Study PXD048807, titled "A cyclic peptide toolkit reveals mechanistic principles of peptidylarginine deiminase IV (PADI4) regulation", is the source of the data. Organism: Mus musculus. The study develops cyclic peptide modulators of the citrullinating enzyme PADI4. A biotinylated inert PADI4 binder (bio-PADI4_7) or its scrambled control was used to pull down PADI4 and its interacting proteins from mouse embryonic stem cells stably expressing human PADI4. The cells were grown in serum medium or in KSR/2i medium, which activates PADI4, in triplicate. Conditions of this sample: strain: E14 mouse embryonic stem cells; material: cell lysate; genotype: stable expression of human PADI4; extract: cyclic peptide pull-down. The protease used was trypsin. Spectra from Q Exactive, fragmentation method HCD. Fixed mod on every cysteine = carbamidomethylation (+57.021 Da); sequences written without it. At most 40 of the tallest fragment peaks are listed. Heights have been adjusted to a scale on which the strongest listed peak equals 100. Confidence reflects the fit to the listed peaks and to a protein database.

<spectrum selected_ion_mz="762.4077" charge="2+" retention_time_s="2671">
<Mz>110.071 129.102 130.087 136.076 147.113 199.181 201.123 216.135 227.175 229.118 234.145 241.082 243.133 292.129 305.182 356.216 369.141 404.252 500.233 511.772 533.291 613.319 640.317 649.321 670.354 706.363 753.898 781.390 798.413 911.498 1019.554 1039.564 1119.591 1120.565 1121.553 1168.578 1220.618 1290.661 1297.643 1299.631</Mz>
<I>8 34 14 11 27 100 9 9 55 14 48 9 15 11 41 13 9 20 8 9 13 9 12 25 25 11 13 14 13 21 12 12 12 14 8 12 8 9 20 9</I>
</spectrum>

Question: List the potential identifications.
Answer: LLEEQLQHEVASK
Chance of being right: 99%

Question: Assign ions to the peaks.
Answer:
147.113,y1
234.145,y2
305.182,y3
404.252,y4
533.291,y5
670.354,y6
798.413,y7
911.498,y8
1039.564,y9
1168.578,y10
1297.643,y11
649.321,y11++
227.175,b2
356.216,b3
613.319,b5
1120.565,b9
1290.661,b11
129.102,y1-H2O
130.087,y1-NH3
216.135,y2-H2O
781.390,y7-NH3
511.772,y9-NH3++
640.317,y11-H2O++
199.181,a2
753.898,precursor-NH3++
201.123,internal-EV-CO
229.118,internal-EV
243.133,internal-LE
500.233,internal-LEEQ
110.071,imm H

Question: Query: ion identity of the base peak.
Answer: Peak m/z 199.181 -> a2: the first 2 residues (LL), charge 1+, minus CO.

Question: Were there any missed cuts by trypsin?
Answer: None.

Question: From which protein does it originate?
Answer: Kinectin (Ktn1, Q61595), residues 687 to 699.